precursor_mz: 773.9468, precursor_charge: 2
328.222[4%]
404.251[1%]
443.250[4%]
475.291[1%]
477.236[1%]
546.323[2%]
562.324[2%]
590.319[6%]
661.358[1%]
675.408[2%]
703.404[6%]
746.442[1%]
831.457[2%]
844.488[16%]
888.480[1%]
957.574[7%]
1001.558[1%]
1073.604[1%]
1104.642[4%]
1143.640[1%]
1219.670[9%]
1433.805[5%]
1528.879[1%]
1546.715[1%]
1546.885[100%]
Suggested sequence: LK[+86.0368]DFLAGGIAAAVSK (confidence 90%)
Mods: hydroxyisobutyrylation on K2
Calculated monoisotopic mass: 1545.8766 Da
Error: +1.6 ppm
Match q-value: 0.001
Protein: ADP/ATP translocase 1 (Slc25a4, P48962)
Protein positions: 9-23
Protein's organism: Mus musculus
Fragment matches: b2 = 328.222 | y4 = 404.251 | b3 = 443.250 | y5 = 475.291 | int K[+86.0368]DF = 477.236 | y6 = 546.323 | a4 = 562.324 | b4 = 590.319 | a5 = 675.408 | b5 = 703.404 | b7 = 831.457 | y10 = 844.488 | b8 = 888.480 | y11 = 957.574 | b9 = 1001.558 | y12 = 1104.642 | b11 = 1143.640 | y13 = 1219.670 | y14 = 1433.805 | prec = 1546.885

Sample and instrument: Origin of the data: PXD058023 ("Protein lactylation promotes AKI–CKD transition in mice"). The analysed material came from Mus musculus. The study asks whether protein lactylation drives the transition from acute kidney injury to chronic kidney disease in mice. Severe and moderate ischemic AKI models (35 or 25 min bilateral renal ischemia) were compared, and the lactylome of kidney tissue was profiled over time after injury. Sample details: material: kidney. The proteins underwent trypsin digestion. These spectra were measured on timsTOF Pro. Multiply charged fragments may be listed at their singly charged m/z, since the data were charge-deconvoluted.